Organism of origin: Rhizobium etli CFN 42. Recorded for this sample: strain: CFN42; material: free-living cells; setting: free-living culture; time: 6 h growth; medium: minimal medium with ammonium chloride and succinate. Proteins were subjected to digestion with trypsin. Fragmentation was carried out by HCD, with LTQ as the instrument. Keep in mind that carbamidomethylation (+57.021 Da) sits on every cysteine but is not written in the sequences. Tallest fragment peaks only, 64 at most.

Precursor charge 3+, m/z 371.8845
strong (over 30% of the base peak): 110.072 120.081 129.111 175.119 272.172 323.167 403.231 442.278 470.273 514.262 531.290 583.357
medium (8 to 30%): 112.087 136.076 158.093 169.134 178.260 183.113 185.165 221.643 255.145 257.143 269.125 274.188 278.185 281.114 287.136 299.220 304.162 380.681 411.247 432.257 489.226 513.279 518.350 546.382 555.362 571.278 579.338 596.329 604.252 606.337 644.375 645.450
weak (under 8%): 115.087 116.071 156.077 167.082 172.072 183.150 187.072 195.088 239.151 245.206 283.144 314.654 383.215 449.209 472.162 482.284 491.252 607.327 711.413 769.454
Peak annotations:
* 470.273 = b4+
* 175.119 = y1+
* 531.290 = y4+
* 403.231 = y3+
* 514.262 = y4-NH3+
* 442.278 = a4+
* 583.357 = b5+
* 304.162 = y2+
* 555.362 = a5+
* 513.279 = y4-H2O+
* 158.093 = y1-NH3+
* 257.143 = y4-H2O++
* 287.136 = y2-NH3+
* 644.375 = y5+
* 112.087 = immonium R-NH3
* 239.151 = b2-NH3+
* 711.413 = b6+
Best candidate: VRDVIQVER (confidence 0.99)
Error: +1.3 ppm | Explained intensity: 43% | Bonds covered: 5 of 8 | Source protein: Conjugal transfer protein B (trbB, Q2K2R0) | Protein's organism: Rhizobium etli | Measured neutral mass: 1112.632 Da